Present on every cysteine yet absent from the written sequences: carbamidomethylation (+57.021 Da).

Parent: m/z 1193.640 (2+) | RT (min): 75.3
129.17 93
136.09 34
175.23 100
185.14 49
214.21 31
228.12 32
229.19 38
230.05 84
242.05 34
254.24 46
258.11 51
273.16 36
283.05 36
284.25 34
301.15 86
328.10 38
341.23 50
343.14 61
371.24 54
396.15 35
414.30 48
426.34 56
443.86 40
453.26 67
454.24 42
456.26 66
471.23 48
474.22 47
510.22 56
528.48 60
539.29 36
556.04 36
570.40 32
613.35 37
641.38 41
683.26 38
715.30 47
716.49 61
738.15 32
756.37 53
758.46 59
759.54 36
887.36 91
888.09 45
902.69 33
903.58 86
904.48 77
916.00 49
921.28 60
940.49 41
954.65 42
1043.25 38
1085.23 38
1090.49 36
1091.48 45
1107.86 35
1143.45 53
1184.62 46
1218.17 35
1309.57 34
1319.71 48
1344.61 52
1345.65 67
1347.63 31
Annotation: 474.22 y4, 758.46 y6 +QR, 921.28 y7 +Y, 1091.48 y9 +VA, 1319.71 y11 +NN, 1107.86 y21^2, 230.05 b3 +TAG, 301.15 b4 +A, 414.30 b5 +L, 471.23 b6 +G, 641.38 b8 +GI, 756.37 b9 +D, 129.17 y1-H2O, 283.05 b4-H2O, 396.15 b5-H2O, 453.26 b6-H2O, 510.22 b7-H2O, 1184.62 precursor-H2O^2, 136.09 Y immonium, 759.54 y6 iso1
First choice: TAGALGGIDIVVNNVAYQRPTEK - 99%
Modifications: none; Theoretical neutral mass: 2385.2652 Da; Bond coverage: 12 of 22; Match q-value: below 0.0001; Protein match: Short-chain dehydrogenase/reductase SDR (MSMEI_1739, I7G4W0); Protein positions: 122-144; Species: Mycolicibacterium smegmatis; Precursor neutral mass: 2385.265 Da; Order taken from the database: T1-A2, G7-I8, I10-V12, V15-A16, Q18-R19, P20-K23

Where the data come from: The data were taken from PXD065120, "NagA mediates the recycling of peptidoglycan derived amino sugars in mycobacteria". Taxon: Mycolicibacterium smegmatis. The sample: material: whole cells; medium: Middlebrook 7H9; time: mid-exponential phase (OD600 0.8); genotype: wild type. The protease used was trypsin. The instrument used was Orbitrap Fusion. Expect fragment mass errors of up to 0.5 m/z.